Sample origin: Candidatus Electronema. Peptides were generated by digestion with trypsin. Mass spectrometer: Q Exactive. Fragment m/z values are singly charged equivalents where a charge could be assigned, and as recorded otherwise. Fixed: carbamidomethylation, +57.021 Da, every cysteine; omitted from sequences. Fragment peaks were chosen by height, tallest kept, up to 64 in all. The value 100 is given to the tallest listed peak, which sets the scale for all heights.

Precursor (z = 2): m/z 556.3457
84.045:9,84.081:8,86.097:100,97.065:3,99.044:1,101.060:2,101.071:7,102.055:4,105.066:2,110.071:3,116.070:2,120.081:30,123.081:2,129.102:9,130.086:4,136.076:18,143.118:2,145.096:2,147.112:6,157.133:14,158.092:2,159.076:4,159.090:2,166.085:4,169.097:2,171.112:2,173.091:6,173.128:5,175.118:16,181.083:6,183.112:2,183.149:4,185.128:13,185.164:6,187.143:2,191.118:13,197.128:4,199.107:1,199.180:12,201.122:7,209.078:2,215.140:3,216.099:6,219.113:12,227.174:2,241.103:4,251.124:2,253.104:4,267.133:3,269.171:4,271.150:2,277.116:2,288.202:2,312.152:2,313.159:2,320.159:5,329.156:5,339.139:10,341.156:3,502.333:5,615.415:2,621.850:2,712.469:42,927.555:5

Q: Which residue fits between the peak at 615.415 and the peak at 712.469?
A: Taking the difference yields 97.054, in agreement with proline (P), residue mass 97.053.

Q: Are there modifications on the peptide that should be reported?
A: Nope.

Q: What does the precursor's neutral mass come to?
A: 1110.677 Da, calculated as (m/z − 1.00728) × 2.

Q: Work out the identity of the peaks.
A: 84.045 imm(Q-NH3) | 86.097 imm(L/I) | 101.071 imm(Q) | 157.133 a2 | 158.092 y1-NH3 | 159.076 internal AS | 175.118 y1 | 185.128 b2 | 187.143 internal IT-CO | 197.128 internal IT-H2O | 199.180 internal LL-CO | 215.140 internal IT | 216.099 internal SQ | 227.174 internal LL | 288.202 y2 | 502.333 y4 | 615.415 y5 | 712.469 y6 | 927.555 y8

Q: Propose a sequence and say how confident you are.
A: IASQPITLLR (prob. 99%)

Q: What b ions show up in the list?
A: b2.

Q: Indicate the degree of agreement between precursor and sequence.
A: Error +0.7 ppm vs. calculated m/z 556.3453.

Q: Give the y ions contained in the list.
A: y1, y2, y4, y5, y6 and y8.